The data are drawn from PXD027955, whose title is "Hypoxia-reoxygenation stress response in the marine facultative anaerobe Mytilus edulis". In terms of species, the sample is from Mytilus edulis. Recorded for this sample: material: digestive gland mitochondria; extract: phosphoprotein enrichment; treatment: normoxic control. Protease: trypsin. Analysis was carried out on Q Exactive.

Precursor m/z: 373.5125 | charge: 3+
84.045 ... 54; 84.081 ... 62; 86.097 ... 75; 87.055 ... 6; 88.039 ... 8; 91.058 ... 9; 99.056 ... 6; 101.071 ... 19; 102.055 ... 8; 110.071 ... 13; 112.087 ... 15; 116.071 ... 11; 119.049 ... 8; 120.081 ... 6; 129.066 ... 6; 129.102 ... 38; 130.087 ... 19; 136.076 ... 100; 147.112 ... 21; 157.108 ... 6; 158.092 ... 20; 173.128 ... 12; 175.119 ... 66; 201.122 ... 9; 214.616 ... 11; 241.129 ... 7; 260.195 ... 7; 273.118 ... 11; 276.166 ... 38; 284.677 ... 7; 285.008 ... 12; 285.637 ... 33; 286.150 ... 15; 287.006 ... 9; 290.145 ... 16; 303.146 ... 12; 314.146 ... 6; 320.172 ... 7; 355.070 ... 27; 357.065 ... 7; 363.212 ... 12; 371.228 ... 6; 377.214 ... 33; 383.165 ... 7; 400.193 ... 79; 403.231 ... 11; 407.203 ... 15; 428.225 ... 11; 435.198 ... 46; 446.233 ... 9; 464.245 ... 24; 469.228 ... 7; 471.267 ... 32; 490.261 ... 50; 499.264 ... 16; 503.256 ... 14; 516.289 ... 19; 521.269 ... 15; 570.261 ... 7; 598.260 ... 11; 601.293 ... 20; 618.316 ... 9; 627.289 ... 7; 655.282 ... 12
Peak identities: 175.12 (y1 +R), 276.17 (y2 +T), 377.21 (y3 +T), 464.25 (y4 +S), 521.27 (y5 +G), 320.17 (b2 +YR), 435.20 (b3 +D), 598.26 (b4 +Y), 655.28 (b5 +G), 157.11 (y1-18), 158.09 (y1-17), 446.23 (y4-18), 503.26 (y5-18), 469.23 (y8-18^2), 303.15 (b2-17), 407.20 (a3), 627.29 (a5), 88.04 (imm. D), 112.09 (imm. R-17), 136.08 (imm. Y)
Call: YRDYGSTTR, almost certain
Modifications: none; Molecular formula: C47H71N15O17; Backbone bonds with an ion: 7 of 8; Source protein: Uncharacterized protein (MEDL_5060, A0A8S3Q620); Organism: Mytilus edulis; Observed mass: 1117.516 Da
Probably mixed in: RENVQSIDR (3+), giving 286.15 (b2), 290.15 (y2), 400.19 (b3), 403.23 (y3), 490.26 (y4), 499.26 (b4), 618.32 (y5)